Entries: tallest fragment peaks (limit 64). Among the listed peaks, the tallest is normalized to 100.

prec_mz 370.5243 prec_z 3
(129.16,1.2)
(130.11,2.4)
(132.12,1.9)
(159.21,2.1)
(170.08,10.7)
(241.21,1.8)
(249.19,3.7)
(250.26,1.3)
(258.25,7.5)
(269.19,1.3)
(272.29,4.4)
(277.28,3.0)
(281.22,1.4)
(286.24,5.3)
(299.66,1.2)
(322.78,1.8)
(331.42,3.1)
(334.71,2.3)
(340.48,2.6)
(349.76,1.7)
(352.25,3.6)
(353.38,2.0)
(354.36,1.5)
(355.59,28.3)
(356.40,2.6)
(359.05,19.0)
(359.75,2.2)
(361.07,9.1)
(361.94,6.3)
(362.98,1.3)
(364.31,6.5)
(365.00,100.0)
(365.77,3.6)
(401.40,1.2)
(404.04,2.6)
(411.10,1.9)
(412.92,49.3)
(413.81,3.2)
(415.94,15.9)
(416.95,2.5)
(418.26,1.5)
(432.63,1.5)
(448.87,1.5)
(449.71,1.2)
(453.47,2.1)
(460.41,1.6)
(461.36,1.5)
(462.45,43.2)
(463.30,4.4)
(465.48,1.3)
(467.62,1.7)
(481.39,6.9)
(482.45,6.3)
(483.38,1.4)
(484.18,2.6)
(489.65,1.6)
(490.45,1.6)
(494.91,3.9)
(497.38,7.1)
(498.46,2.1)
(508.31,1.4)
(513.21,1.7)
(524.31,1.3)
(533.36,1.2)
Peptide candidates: {"WVYTC(cam)KPR": "70%"}
Precursor neutral mass: 1108.551 Da
Annotation: 412.92: y6^2+ | 462.45: y7^2+ | 286.24: b2 | 355.59: b5^2+ | 258.25: a2

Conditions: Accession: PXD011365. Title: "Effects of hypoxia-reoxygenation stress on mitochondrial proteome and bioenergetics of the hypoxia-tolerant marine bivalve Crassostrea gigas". Derived from Magallana gigas. Sample conditions: material: gill mitochondria; extract: phosphoprotein-enriched mitochondrial proteins. Digestion was done with trypsin. The fragment scans are low resolution (about ±0.5 m/z).